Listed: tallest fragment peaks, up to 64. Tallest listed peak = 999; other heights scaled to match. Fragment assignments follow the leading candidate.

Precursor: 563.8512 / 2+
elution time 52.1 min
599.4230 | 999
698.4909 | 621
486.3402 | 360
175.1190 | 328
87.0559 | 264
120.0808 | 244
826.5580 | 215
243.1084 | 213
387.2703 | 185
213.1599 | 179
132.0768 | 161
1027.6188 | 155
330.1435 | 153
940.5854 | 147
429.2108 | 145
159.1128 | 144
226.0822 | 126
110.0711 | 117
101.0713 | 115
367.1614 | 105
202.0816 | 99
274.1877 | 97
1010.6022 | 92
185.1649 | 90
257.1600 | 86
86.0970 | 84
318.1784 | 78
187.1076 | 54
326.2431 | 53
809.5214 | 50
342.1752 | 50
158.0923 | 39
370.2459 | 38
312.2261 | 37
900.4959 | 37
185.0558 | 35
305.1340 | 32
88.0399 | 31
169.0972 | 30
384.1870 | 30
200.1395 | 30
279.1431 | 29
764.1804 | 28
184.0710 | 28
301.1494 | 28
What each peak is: no ion series assigned
Peptide: unidentified

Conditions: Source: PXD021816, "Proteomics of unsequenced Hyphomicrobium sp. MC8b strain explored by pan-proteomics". Material from Hyphomicrobium sp. MC8b was analysed. Sample conditions: strain: MC8b; material: cells; medium: mineral minimal medium; time: exponential phase; genome: PRJEB40967. Protein digestion was performed with trypsin. Data were collected on Q Exactive HF.